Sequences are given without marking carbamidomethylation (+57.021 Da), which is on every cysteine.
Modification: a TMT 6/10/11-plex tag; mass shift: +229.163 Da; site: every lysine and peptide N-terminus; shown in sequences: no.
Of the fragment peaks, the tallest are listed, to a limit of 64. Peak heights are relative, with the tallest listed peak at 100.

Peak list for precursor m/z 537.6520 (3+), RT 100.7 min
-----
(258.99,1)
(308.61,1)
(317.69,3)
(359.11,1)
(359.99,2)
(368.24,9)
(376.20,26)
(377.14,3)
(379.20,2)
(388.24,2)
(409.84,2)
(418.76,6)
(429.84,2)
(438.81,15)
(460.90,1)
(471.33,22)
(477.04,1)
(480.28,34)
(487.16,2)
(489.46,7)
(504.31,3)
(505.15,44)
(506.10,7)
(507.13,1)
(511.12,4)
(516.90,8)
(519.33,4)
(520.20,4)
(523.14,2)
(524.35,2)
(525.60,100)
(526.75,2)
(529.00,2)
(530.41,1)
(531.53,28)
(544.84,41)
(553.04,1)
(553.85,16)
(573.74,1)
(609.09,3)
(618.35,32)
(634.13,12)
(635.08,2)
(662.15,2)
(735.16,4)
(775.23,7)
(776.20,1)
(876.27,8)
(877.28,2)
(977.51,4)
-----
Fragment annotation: 317.69 (y3²⁺), 368.24 (y4²⁺), 376.20 (y1), 377.14 (y1+i), 379.20 (b5-H2O²⁺), 388.24 (b5²⁺), 418.76 (y5²⁺), 438.81 (b6²⁺), 480.28 (b7-H2O²⁺), 505.15 (y2), 506.10 (y2+i), 531.53 (p-H2O³⁺), 544.84 (b8-H2O²⁺), 553.85 (b8²⁺), 609.09 (b9-H2O²⁺), 618.35 (b9²⁺), 634.13 (y3), 635.08 (y3+i), 735.16 (y4), 775.23 (b5), 776.20 (b5+i), 876.27 (b6), 877.28 (b6+i), 977.51 (b7)
Rank 1: VVFSLTTEEK
Certainty: secure, 99%
Mods: only the fixed ones; Elemental formula: C68[13C]8H125N13[15N]2O22; Theoretical neutral mass: 1609.9333 Da; Error: +0.6 ppm; Share of listed intensity explained: 64%; Bonds covered: 5 of 9; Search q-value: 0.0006; From protein: Tetratricopeptide repeat protein 5 (Ttc5, Q99LG4); Location: 341-350; Neutral mass: 1609.934 Da

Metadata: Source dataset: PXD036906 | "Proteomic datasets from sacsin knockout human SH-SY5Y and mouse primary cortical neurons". Species: Mus musculus. Peptides were generated by digestion with trypsin. Fragmentation was carried out by CID. MS2 resolution: low (0.5 m/z tolerance).